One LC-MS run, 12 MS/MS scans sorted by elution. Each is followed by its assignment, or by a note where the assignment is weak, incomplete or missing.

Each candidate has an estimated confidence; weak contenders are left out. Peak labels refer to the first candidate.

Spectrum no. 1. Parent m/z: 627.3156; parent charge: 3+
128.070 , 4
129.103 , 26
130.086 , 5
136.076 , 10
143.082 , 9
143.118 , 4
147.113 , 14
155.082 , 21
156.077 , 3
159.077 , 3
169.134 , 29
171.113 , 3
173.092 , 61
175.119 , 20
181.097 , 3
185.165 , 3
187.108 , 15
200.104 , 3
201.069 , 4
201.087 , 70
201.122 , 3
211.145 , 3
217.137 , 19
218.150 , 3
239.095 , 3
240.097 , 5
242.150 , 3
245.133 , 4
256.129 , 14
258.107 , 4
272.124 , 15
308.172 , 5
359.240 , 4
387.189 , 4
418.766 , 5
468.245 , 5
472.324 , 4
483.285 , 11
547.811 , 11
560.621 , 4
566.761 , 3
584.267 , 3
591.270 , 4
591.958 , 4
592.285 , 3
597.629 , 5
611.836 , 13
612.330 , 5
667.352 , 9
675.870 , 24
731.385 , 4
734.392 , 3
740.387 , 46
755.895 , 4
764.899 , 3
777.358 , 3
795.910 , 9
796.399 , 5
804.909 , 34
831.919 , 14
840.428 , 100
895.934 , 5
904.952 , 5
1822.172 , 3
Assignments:
173.09 a2
175.12 y1
201.09 b2
258.11 internal Q(deam)Q
272.12 b3
359.24 y3
418.77 y7^2+
472.32 y4
483.29 y8^2+
547.81 y9^2+
560.62 y14^3+
611.84 y10^2+
667.35 y11-NH3^2+
675.87 y11^2+
731.39 y12-H2O^2+
740.39 y12^2+
795.91 y13-H2O^2+
796.40 y13-NH3^2+
804.91 y13^2+
831.92 y14-NH3^2+
840.43 y14^2+
904.95 y15^2+
Sequence: AEAEQ(deam)QQQ(deam)ERAHLLAR
Certainty: strong, 90%
Alternatives: AEAEQ(deam)QQ(deam)QERAHLLAR [very weak, 5%]
The doubt is over which residue is modified.

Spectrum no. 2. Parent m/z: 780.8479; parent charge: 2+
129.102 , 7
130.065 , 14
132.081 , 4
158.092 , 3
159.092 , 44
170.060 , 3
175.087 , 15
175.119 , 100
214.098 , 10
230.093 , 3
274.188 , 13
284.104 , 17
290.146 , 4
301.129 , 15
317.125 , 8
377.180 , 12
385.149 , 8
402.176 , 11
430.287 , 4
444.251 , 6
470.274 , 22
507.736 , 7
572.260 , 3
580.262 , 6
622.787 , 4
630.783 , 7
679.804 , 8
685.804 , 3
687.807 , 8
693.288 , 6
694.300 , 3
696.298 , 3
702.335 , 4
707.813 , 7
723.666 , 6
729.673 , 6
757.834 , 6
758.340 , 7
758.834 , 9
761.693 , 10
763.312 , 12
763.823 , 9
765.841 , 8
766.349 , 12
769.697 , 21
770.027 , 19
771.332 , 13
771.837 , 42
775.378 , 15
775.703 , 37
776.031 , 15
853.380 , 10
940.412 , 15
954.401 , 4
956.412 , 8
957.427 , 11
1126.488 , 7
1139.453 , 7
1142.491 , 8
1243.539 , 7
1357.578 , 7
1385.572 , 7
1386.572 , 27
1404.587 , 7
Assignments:
158.09 y1-NH3
159.09 Imm-W
175.12 y1
284.10 b2-NH3
290.15 y2
301.13 b2
377.18 y3
385.15 b3-NH3
402.18 b3
580.26 y9^2+
630.78 y10^2+
687.81 y11^2+
766.35 y6-NH3
771.84 parent-H2O^2+
853.38 y7-NH3
940.41 y8-NH3
957.43 y8
1142.49 y9-NH3
1243.54 y10-NH3
1357.58 y11-NH3
1386.57 b11
Sequence: WNTW(ox)SSSYRSDR
Certainty: moderate, 75%
Alternatives: none of these [very weak, 25%]

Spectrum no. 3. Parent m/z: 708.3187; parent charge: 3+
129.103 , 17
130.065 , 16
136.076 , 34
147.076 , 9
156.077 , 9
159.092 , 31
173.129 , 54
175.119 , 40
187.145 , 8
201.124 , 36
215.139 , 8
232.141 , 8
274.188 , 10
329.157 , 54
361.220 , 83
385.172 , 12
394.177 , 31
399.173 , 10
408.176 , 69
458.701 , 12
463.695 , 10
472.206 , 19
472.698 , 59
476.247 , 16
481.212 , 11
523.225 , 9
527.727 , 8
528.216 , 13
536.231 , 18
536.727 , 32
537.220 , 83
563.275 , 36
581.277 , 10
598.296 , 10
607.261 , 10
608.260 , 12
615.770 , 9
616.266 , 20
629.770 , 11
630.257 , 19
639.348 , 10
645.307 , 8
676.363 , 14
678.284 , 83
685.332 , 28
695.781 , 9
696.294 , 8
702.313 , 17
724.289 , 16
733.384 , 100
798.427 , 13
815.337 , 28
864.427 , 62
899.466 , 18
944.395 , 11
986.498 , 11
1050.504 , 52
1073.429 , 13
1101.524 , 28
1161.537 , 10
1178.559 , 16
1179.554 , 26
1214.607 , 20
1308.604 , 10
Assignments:
136.08 Imm-Y
156.08 b3-H2O^2+
159.09 Imm-W
173.13 internal LS-CO
175.12 y1
201.12 internal LS
274.19 y2
329.16 b3
361.22 y3
399.17 b7-H2O^2+
408.18 b7^2+
463.70 b8-H2O^2+
472.70 b8^2+
476.25 y4
528.22 b9-H2O^2+
537.22 b9^2+
563.28 y5
581.28 y10-H2O^2+
630.26 b10^2+
676.36 y6
678.28 b6
695.78 b11^2+
702.31 parent-H2O^3+
724.29 b12^2+
733.38 y7
815.34 b7
864.43 y8
944.40 b8
1050.50 y9
1073.43 b9
1161.54 y10-H2O
1179.55 y10
Sequence: RGDYADHQ(deam)Q(deam)WMGLSDSVR
Certainty: very strong, 99%

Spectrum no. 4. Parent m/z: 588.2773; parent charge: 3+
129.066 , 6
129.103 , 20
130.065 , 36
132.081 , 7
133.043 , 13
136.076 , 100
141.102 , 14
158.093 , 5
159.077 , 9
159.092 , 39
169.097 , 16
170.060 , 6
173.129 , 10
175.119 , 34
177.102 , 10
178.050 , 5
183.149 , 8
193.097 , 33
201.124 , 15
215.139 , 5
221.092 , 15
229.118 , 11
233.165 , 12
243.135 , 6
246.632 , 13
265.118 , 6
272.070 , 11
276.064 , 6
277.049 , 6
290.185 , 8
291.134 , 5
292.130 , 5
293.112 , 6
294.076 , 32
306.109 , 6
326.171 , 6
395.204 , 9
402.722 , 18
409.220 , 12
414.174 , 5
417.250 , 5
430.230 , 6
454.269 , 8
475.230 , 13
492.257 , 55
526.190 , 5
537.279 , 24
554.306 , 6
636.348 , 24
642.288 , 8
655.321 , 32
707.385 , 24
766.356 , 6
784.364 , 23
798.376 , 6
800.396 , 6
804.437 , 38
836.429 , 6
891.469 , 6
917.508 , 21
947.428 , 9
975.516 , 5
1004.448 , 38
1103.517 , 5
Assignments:
136.08 Imm-Y
158.09 y1-NH3
159.08 internal GT
159.09 Imm-W
175.12 y1
193.10 internal GY-CO
201.12 a2
221.09 internal GY
229.12 b2
246.63 y4^2+
265.12 internal YQ(deam)-CO
293.11 internal YQ(deam)
395.20 y3
475.23 y4-NH3
492.26 y4
642.29 b6-H2O
655.32 y5
784.36 y6
798.38 b8-H2O
947.43 y7
1004.45 y8
1103.52 y9
Sequence: VQ(deam)SGTWVGYQ(deam)YPGYR
Certainty: very strong, 98%

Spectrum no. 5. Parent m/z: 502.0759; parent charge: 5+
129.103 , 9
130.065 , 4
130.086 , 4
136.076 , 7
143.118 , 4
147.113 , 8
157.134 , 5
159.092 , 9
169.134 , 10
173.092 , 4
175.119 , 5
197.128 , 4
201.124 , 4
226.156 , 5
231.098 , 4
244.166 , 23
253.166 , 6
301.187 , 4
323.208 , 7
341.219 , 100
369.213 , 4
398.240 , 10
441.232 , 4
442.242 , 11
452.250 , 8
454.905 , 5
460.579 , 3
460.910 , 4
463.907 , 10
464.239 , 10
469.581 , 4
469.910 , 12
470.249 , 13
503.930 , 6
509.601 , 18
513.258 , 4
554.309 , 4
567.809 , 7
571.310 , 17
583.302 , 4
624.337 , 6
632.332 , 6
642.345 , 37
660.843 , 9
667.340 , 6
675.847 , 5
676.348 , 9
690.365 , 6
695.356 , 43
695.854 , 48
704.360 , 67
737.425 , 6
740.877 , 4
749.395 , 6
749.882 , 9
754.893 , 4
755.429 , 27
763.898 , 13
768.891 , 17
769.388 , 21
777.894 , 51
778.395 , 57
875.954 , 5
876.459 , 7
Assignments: nothing assigned
Sequence: none found

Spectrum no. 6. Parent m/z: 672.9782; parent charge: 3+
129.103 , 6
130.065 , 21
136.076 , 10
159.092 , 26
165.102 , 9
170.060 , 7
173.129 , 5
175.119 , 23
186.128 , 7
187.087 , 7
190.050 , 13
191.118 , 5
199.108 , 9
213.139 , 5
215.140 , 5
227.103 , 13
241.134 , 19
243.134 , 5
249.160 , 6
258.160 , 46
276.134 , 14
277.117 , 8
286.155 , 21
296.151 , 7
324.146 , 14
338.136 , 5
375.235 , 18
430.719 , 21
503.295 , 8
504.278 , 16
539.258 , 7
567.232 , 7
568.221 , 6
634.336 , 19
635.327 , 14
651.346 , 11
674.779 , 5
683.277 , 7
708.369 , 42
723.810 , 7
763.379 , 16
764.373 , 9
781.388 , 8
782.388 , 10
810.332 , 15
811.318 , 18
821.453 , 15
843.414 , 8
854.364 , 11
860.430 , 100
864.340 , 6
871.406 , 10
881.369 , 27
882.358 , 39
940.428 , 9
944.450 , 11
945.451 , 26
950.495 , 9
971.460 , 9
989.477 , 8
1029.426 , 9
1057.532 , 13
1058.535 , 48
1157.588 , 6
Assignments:
159.09 Imm-W
175.12 y1
276.13 internal GAF
296.15 a2
324.15 b2
375.24 y3
430.72 y7^2+
503.30 y4
568.22 b4
634.34 y5
763.38 y6
811.32 b6
843.41 y7-NH3
854.36 a7
860.43 y7
864.34 b7-H2O
882.36 b7
940.43 y15^2+
971.46 y8-NH3
1029.43 b8
Sequence: HWN(deam)EWGAFQPQ(deam)MQSLR
Certainty: weak, 40%
Alternatives: HWN(deam)EWGAFQPQMQ(deam)SLR [very weak, 35%]; HWNEWGAFQ(deam)PQ(deam)MQSLR [very weak, 10%]; HWNEWGAFQ(deam)PQMQ(deam)SLR [very weak, 5%]
The doubt is over which residue is modified.

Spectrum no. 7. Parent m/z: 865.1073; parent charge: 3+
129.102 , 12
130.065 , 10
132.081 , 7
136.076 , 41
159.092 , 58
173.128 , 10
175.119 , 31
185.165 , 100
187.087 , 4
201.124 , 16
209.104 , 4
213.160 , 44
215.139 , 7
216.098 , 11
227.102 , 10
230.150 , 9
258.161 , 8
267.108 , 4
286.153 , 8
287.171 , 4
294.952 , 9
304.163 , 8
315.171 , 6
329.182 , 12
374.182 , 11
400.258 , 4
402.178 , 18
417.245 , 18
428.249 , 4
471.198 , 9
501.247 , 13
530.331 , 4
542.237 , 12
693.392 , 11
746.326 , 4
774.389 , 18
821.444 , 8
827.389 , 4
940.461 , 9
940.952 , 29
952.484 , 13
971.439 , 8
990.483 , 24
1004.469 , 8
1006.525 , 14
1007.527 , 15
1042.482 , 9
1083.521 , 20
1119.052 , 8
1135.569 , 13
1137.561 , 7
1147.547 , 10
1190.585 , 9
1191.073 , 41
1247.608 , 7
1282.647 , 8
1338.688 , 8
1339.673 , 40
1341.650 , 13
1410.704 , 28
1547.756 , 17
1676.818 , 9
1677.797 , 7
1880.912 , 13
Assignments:
136.08 Imm-Y
159.09 Imm-W
173.13 internal LS-CO
175.12 y1
185.17 a2
201.12 internal LS
209.10 internal HA
213.16 b2
216.10 internal SGA
267.11 internal EH
286.15 y2-H2O
304.16 y2
329.18 internal LSGA
400.26 a5
402.18 internal SGAW
417.25 y3
428.25 b5
471.20 internal GFEH
530.33 y4
693.39 y5
774.39 y13^2+
821.44 y6
940.95 y16^2+
990.48 y17^2+
1006.53 y8
1007.53 y8 13C
1083.52 y18^2+
1119.05 y19^2+
1135.57 y9
1147.55 y20^2+
1191.07 y21^2+
1247.61 y22^2+
1282.65 y10
1339.67 y11
1410.70 y12
1547.76 y13
1676.82 y14
1880.91 y16
Sequence: VLSGAWVGFEHAGFQ(deam)GQQYILER
Certainty: moderate, 65%
Alternatives: VLSGAWVGFEHAGFQGQ(deam)QYILER [very weak, 30%]
The doubt is over which residue is modified.

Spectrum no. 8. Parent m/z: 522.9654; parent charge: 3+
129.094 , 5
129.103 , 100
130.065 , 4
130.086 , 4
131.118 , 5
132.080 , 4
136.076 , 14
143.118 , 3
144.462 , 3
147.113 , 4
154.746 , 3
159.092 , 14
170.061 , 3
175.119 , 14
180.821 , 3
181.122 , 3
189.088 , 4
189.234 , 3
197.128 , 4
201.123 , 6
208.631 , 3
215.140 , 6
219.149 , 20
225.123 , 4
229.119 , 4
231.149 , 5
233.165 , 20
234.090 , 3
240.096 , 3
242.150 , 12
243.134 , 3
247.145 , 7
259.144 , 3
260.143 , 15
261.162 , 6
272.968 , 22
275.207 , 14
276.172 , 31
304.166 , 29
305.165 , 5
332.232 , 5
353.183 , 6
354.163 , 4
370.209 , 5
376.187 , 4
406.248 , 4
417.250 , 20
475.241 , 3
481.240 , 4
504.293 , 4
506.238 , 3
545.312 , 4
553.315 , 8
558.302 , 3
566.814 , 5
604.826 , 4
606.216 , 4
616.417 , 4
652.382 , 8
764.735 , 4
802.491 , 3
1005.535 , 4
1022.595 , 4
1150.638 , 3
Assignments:
129.10 a1
130.09 y1-NH3
147.11 y1
201.12 internal EV-CO
215.14 internal LE-CO
219.15 internal VF-CO
225.12 internal LE-H2O
229.12 internal EV
233.17 internal FL-CO
242.15 internal LQ
243.13 internal LE
247.15 internal VF
260.14 internal MK
261.16 internal FL
275.21 y2
276.17 a2
304.17 b2
370.21 internal LQQ
376.19 internal EVF
406.25 y3
417.25 b3
545.31 b4
553.32 y4
566.81 y9-H2O^2+
652.38 y5
1005.54 y8-NH3
1150.64 y9
Sequence: (cam)-VFLQQLEVFMKK
Certainty: moderate, 70%
Alternatives: none of these [very weak, 30%]

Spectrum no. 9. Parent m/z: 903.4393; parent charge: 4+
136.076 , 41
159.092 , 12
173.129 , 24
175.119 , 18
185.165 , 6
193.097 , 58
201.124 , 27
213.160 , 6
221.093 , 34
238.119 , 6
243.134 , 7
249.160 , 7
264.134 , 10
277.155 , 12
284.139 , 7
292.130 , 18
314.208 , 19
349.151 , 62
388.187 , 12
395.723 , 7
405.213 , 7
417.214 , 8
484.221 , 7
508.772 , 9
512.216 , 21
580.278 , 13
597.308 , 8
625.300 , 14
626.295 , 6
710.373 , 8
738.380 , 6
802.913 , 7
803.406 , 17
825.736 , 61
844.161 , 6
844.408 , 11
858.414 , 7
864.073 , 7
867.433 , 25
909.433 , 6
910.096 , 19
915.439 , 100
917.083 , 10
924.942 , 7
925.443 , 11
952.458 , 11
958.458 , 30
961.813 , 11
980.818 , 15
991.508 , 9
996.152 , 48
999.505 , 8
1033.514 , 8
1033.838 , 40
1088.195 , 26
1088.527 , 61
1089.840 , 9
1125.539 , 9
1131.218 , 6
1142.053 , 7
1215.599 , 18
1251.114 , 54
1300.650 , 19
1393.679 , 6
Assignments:
136.08 Imm-Y
159.09 Imm-W
173.13 internal SL-CO
175.12 y1
193.10 a2
201.12 internal SL
221.09 b2
243.13 internal LE
249.16 internal YL-CO
264.13 internal YQ-CO
277.16 internal YL
292.13 internal YQ
349.15 b3
395.72 y6^2+
405.21 internal QYL
484.22 a4
508.77 y8^2+
512.22 b4
597.31 a5
625.30 b5
626.30 b15^3+
710.37 y12^2+
738.38 b6
803.41 y13^2+
825.74 y19^3+
864.07 y20^3+
867.43 b7
915.44 y22^3+
924.94 y15^2+
925.44 y15^2+ 13C
958.46 y23^3+
996.15 y24^3+
999.51 y8-NH3
1033.84 y25^3+
1088.20 y26^3+
1088.53 y26^3+ 13C
Sequence: GYQYLLEPGDFRHWNEWGAFQPQ(deam)MQSLRR
Certainty: moderate, 75%
Alternatives: GYQYLLEPGDFRHWNEWGAFQPQMQ(deam)SLRR [very weak, 20%]
The doubt is over which residue is modified.

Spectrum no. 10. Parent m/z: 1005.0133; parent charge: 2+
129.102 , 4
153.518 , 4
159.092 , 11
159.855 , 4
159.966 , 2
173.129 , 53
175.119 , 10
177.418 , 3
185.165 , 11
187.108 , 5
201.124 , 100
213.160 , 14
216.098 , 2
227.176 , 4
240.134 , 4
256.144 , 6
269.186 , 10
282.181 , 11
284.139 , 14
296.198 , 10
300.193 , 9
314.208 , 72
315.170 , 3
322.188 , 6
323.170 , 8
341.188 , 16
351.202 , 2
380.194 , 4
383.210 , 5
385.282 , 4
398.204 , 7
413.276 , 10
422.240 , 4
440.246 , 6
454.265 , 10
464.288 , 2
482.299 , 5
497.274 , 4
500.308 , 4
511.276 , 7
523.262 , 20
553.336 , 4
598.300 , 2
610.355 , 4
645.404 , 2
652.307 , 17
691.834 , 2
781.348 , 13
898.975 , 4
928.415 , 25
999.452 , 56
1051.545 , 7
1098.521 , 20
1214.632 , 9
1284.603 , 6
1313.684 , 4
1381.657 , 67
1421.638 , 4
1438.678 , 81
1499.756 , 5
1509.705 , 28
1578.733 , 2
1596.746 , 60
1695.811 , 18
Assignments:
159.09 Imm-W
173.13 a2
175.12 y1
185.17 internal IV-CO
187.11 internal VS
201.12 b2
213.16 internal IV
216.10 internal SAG
227.18 internal II
256.14 internal PW-CO
282.18 internal IVS-H2O
284.14 internal PW
296.20 b3-H2O
300.19 internal IVS
314.21 b3
322.19 y2
383.21 internal PWV
385.28 a4
413.28 b4
482.30 b5-H2O
500.31 b5
523.26 y4
553.34 b6-H2O
610.36 b7-H2O
652.31 y5
781.35 y6
928.42 y7
999.45 y8
1098.52 y9
1284.60 y10
1381.66 y11
1421.64 y12-NH3
1438.68 y12
1509.71 y13
1578.73 y14-H2O
1596.75 y14
1695.81 y15
Sequence: SIIVSAGPWVAFEQ(deam)SNFR
Certainty: very strong, 98%

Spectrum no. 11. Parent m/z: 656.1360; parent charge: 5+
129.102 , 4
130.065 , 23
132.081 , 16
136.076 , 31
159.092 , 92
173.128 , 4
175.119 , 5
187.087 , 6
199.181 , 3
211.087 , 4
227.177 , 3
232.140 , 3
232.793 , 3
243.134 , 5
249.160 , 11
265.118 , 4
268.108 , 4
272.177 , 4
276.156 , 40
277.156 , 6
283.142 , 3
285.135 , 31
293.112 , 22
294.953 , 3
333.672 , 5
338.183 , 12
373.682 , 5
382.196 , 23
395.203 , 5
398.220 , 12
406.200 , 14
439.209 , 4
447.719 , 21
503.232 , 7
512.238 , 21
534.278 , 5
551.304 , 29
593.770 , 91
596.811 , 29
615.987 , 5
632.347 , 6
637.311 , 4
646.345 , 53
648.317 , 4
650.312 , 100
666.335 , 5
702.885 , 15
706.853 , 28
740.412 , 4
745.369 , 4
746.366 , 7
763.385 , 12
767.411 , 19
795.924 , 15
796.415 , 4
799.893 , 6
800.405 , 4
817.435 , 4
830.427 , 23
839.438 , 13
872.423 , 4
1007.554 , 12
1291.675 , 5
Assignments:
136.08 Imm-Y
159.09 Imm-W
175.12 y1
199.18 internal IL-CO
227.18 internal IL
232.14 y2
243.13 internal EI
249.16 internal LY-CO
265.12 internal YE-CO
276.16 y4^2+
277.16 internal LY
285.14 b2
293.11 internal YE
333.67 y5^2+
338.18 internal IHS
373.68 y6-NH3^2+
382.20 y6^2+
398.22 b3
406.20 internal LYE
447.72 y7^2+
503.23 y8-H2O^2+
512.24 y8^2+
534.28 y4-NH3
551.30 y4
593.77 y9^2+
596.81 b10^2+
646.35 b11^2+
650.31 y10^2+
666.34 y5
702.89 b12^2+
706.85 y11^2+
746.37 y6-NH3
763.39 y6
767.41 b13^2+
795.92 b14^2+
799.89 y12^2+
830.43 b15-H2O^2+
839.44 b15^2+
1291.68 b11
Sequence: FHLTEIHSLNVLEGSWILYEMPN(deam)YRGR isolated at M+1
Certainty: strong, 90%

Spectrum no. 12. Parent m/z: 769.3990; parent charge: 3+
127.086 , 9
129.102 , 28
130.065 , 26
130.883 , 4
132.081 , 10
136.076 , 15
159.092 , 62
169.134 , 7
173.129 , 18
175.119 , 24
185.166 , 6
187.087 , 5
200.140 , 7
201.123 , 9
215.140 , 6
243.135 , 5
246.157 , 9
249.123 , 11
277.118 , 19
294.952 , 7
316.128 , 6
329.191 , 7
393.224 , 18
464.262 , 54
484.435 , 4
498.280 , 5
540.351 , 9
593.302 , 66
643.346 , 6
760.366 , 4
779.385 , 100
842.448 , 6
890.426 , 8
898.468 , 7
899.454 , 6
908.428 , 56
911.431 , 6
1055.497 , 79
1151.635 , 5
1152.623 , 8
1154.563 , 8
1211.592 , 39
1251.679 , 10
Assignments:
159.09 Imm-W
175.12 y1
200.14 b2
246.16 y2
249.12 internal FE-CO
277.12 internal FE
316.13 internal EW
393.22 y3
464.26 y4
540.35 b5
593.30 y5
779.39 y6
908.43 y7
1055.50 y8
1154.56 y9
1211.59 y10
Sequence: AKQIVWN(deam)GPVGVFEWEAFAR isolated at M+1
Certainty: moderate, 65%
Alternatives: AKQ(deam)IVWN(deam)GPVGVFEWEAFAR [very weak, 15%]; none of these [very weak, 20%]
Either deamidation, or the instrument picked a heavier isotope.

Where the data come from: Sample from Homo sapiens. Conditions of this sample: material: lens fiber cells; extract: urea-insoluble fraction; lens region: inner nucleus. Proteolysis: trypsin. Instrument and fragmentation method: Q Exactive, HCD.